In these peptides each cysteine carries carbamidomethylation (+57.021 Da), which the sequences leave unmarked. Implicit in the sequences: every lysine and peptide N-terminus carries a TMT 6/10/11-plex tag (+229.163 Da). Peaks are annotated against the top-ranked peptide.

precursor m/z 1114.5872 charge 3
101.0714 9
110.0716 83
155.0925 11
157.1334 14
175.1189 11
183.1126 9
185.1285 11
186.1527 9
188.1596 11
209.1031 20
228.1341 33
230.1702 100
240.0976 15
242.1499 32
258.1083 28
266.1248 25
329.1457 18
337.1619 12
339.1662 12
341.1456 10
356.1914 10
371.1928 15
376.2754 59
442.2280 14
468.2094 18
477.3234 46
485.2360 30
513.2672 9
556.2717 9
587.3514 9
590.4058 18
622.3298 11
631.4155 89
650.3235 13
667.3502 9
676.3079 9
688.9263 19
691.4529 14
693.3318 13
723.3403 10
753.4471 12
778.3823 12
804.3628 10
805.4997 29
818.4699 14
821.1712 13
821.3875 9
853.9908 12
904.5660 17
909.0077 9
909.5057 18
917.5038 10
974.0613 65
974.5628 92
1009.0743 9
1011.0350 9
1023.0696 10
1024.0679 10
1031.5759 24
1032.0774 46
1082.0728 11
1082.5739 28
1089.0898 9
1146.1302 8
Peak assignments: 376.2754 = y1+; 477.3234 = y2+; 590.4058 = y3+; 691.4529 = y4+; 805.4997 = y5+; 904.5660 = y6+; 631.4155 = y7++; 688.9263 = y8++; 753.4471 = y9++; 974.0613 = y13++; 1031.5759 = y14++; 1089.0898 = y15++; 909.0077 = y12-NH3++; 1023.0696 = y14-NH3++; 329.1457 = internal QAE; 337.1619 = internal AHQ; 442.2280 = internal LQAE; 101.0714 = immonium Q; 110.0716 = immonium H; 230.1702 = cleaved tag; 909.5057 = y12-NH3++ 13C; 974.5628 = y13++ 13C; 1032.0774 = y14++ 13C
Proposed peptide: QEAHQQTLDDLQAEEDKVNTLTK [0.90]
PTMs: only the fixed ones | Chemical formula: C134[13C]12H240N35[15N]3O50 | Error: -9.6 ppm | Share of listed intensity explained: 59% | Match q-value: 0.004 | Observed mass: 3340.740 Da | Residues whose order the peaks leave open: Q1-L8, L11-E14

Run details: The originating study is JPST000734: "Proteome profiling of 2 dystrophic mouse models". The sample under study is from Mus musculus. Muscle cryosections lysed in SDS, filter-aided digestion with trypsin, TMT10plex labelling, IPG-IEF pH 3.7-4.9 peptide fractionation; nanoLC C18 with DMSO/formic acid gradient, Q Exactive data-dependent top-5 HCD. Recorded for this sample: strain: C57BL/6 background; material: tibialis anterior muscle; health: mixed: healthy and Duchenne muscular dystrophy models; time: 16 weeks of age; multiplexed genotypes: wild type, mdx, mdx52 (3 mice each); fraction: IEF fraction 15. Digestion protease: trypsin. Measured on Q Exactive (HCD).